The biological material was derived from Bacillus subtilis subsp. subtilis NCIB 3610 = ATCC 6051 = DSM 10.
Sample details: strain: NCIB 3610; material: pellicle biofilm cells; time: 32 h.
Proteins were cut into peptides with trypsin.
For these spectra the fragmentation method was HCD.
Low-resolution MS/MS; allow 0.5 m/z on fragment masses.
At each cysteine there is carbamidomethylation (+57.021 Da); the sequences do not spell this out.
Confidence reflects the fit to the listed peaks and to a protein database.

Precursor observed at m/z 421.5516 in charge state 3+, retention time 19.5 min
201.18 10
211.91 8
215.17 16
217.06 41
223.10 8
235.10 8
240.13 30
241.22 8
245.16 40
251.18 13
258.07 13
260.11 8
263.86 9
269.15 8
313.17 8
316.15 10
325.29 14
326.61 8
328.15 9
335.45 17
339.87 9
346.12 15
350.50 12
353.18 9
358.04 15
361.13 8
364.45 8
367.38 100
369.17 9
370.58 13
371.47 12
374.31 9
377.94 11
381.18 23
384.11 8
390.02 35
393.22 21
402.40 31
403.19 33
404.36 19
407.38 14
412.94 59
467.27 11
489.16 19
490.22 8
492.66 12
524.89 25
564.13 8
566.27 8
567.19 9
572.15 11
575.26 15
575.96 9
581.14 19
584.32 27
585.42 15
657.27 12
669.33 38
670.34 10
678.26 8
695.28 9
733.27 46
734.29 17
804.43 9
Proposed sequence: LTDEAPM[+15.9949]VSKR (99%)
Molecular formula: C52H91N15O19S
Calculated monoisotopic mass: 1261.6336 Da
Matched intensity: 35%
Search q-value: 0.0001
Observed mass: 1261.633 Da
Interpreted peaks:
| m/z | ion |
|---|---|
| 390.02 | y3 +SKR |
| 489.16 | y4 +V |
| 733.27 | y6 +PM[+15.9949] |
| 367.38 | y6²⁺ |
| 804.43 | y7 +A |
| 403.19 | y7²⁺ |
| 467.27 | y8²⁺ +E |
| 524.89 | y9²⁺ +D |
| 575.26 | y10²⁺ +T |
| 384.11 | y10³⁺ |
| 215.17 | b2 +LT |
| 566.27 | y10-H2O²⁺ |
| 245.16 | y6³⁺ or y4²⁺ |
| 490.22 | y4 isotope |
| 734.29 | y6 isotope |